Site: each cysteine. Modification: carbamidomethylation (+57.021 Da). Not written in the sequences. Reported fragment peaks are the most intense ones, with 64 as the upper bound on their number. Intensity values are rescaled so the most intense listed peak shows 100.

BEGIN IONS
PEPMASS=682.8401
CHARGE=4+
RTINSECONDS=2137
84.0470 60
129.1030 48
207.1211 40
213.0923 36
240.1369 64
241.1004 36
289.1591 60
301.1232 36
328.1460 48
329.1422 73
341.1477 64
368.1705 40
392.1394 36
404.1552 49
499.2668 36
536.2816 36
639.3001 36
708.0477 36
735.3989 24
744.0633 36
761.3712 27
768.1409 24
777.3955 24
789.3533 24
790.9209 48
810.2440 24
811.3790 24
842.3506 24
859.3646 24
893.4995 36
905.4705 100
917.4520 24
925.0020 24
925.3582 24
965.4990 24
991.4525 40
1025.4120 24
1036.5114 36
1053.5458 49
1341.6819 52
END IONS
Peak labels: y2+ (289.1591); b3+ (329.1422); b7-H2O+ (639.3001); y12++ (735.3989); y6+ (789.3533); y13-NH3++ (790.9209); y15++ (905.4705); y7+ (917.4520); y17++ (1036.5114); y11+ (1341.6819)
Possible peptides:
#1 VDNAVASFDPDQKPIVDKNDRDNR, strong
Chemical formula: C114H182N36O42; Monoisotopic mass: 2727.3212 Da; Bonds covered: 8 of 23; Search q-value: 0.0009; Order not fixed by the main ion series: V1-N3, A4-S7, F8-D9, P10-Q12, P14-D17, N19-D22, N23-R24

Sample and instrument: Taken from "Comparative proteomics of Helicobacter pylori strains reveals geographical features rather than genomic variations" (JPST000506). Peptides were generated by digestion with trypsin.